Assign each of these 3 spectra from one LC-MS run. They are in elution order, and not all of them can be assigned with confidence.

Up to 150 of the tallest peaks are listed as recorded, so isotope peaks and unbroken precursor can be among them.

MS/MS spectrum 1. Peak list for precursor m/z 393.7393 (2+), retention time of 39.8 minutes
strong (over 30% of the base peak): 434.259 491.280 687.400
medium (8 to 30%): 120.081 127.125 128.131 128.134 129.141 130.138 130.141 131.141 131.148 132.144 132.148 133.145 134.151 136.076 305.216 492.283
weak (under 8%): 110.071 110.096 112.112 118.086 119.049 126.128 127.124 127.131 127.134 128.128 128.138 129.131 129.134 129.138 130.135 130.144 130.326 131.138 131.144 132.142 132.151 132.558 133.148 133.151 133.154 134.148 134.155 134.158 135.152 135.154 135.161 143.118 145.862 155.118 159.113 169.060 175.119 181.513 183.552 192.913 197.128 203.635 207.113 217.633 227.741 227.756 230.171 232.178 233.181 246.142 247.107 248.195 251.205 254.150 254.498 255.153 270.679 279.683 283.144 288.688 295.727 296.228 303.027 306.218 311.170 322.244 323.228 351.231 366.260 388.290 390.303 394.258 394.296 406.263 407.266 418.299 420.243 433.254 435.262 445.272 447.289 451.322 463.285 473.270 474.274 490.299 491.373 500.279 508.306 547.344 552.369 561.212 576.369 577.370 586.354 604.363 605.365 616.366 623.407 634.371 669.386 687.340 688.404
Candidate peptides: no confident match

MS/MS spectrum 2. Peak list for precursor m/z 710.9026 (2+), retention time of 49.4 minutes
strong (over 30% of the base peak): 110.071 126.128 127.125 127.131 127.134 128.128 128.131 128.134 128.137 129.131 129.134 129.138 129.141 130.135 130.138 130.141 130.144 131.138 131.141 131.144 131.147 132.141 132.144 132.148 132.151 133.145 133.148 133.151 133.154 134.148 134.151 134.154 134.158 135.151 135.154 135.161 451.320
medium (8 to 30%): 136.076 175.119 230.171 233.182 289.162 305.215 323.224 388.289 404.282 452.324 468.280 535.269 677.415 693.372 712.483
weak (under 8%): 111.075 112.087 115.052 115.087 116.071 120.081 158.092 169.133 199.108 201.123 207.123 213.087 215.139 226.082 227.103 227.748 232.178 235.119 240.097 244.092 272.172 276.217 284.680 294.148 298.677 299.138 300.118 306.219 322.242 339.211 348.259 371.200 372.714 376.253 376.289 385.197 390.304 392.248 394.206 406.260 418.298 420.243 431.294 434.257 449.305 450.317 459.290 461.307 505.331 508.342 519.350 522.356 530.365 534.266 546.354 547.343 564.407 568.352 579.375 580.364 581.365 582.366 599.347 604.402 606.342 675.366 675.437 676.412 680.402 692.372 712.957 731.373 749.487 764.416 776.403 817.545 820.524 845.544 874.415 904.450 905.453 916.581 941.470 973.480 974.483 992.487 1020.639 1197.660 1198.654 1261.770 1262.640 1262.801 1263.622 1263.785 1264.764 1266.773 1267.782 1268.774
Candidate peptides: no peptide assigned

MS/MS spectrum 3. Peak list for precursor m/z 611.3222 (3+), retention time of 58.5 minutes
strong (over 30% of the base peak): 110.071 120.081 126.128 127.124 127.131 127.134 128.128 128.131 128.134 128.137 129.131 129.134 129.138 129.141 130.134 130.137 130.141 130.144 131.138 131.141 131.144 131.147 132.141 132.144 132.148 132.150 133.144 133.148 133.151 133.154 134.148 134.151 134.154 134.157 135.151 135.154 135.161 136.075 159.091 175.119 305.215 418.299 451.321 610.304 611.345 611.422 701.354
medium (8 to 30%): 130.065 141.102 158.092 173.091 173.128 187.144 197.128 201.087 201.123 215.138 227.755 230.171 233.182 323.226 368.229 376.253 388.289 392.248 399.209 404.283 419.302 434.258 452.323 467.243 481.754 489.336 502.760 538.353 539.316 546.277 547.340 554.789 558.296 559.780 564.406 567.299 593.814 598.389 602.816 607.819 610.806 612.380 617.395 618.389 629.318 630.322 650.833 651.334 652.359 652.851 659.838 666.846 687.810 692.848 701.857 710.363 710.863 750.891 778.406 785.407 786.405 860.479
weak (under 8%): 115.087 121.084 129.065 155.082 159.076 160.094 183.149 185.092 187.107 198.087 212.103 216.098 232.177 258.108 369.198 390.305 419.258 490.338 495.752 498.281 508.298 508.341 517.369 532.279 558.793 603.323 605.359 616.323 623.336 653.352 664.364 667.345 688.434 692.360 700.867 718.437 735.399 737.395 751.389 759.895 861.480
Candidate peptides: unidentified

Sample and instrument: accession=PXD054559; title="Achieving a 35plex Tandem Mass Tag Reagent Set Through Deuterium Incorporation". Source organism: Homo sapiens. Recorded for this sample: material: cells. Digest: trypsin. Fragmentation type: HCD.